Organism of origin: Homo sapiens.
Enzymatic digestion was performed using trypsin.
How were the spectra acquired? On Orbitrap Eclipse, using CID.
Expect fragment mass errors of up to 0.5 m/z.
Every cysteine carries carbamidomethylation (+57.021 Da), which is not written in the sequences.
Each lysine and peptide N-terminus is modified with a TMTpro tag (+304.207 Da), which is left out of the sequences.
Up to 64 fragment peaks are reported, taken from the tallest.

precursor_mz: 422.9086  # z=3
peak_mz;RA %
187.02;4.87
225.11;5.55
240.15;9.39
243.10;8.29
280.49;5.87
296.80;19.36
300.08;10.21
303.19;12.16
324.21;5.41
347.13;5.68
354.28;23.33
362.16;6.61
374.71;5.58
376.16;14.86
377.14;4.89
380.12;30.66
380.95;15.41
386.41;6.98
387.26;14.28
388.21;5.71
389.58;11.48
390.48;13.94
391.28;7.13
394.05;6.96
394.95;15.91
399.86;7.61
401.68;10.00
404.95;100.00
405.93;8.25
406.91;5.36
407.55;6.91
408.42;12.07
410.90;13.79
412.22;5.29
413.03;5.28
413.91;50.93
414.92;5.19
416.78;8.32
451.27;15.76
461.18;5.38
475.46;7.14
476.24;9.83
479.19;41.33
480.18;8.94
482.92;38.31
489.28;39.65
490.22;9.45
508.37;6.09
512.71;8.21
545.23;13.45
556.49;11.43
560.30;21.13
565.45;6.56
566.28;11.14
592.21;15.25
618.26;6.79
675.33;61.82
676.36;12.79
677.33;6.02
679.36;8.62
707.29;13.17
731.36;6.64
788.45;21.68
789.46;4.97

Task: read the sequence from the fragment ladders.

Precursor record: m/z 422.9086 | charge 3+ | neutral mass 1265.704 Da.

y series, reading in from the C-terminus, initial value water plus a proton (19.018):
y2 243.10: +224.08 = a gap that could be H + S
y3 380.12: +137.02 = H
y4 479.19: +99.07 = V
y5 592.21: +113.02 = L/I
y6 707.29: +115.08 = D
How far from the last y ion to MH+? 559.42 = a gap that could be R + V, after taking off the terminal +304.21

Stepping through the b ions from the N-terminus, beginning from a proton (1.007):
b1 376.16: +375.15 = A with the terminal +304.21
b2 489.28: +113.12 = L/I
b3 560.30: +71.02 = A
b4 675.33: +115.03 = D
b5 788.45: +113.12 = L/I

So far the sequence reads ALADLVH<224.08>, with masses in place of the unread parts. Each L may be isoleucine.

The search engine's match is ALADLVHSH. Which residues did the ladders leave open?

Gap 224.08 -> SH (224.091)
Its calculated mass is 1265.705 Da, and the precursor gives 1265.704.

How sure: 99%
Matched peaks: 243.10 (y2), 380.12 (y3), 479.19 (y4), 240.15 (y4^2+), 592.21 (y5), 296.80 (y5^2+), 707.29 (y6), 354.28 (y6^2+), 389.58 (y7^2+), 376.16 (b1), 489.28 (b2), 560.30 (b3), 675.33 (b4), 788.45 (b5), 394.95 (b5^2+), 512.71 (b7^2+), 556.49 (b8^2+), 225.11 (y2-H2O), 362.16 (y3-H2O), 377.14 (b1 isotope), 480.18 (y4 isotope), 490.22 (b2 isotope), 676.36 (b4 isotope), 789.46 (b5 isotope)